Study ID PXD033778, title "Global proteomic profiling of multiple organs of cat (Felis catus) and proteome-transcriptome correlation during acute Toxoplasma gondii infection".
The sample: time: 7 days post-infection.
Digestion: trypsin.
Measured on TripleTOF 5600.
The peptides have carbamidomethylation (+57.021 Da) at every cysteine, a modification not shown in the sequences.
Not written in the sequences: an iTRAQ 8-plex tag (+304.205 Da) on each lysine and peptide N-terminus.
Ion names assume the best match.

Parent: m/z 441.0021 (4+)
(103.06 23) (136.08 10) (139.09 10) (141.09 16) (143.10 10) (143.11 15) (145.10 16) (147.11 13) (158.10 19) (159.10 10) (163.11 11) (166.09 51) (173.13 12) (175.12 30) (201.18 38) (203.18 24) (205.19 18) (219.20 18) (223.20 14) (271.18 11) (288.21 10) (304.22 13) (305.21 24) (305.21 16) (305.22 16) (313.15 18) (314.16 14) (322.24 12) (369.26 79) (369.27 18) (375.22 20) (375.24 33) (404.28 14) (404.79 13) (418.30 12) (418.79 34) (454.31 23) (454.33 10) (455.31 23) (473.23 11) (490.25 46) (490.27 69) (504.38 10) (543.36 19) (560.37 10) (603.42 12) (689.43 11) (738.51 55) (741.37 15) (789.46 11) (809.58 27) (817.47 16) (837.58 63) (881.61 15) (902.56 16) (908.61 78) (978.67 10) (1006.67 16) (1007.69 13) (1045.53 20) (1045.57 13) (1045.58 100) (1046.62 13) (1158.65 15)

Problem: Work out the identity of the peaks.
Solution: 175.12 (y1 +R), 288.21 (y2 +L), 375.24 (y3 +S), 490.27 (y4 +D), 404.28 (b1 +V), 560.37 (b2 +R), 817.47 (b4 +PC), 1045.58 (b6 +ID), 1158.65 (b7 +L), 158.10 (y1-NH3), 271.18 (y2-NH3), 473.23 (y4-NH3), 543.36 (b2-NH3)

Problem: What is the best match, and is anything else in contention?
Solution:
1) VRPCIDLIDSLR 99%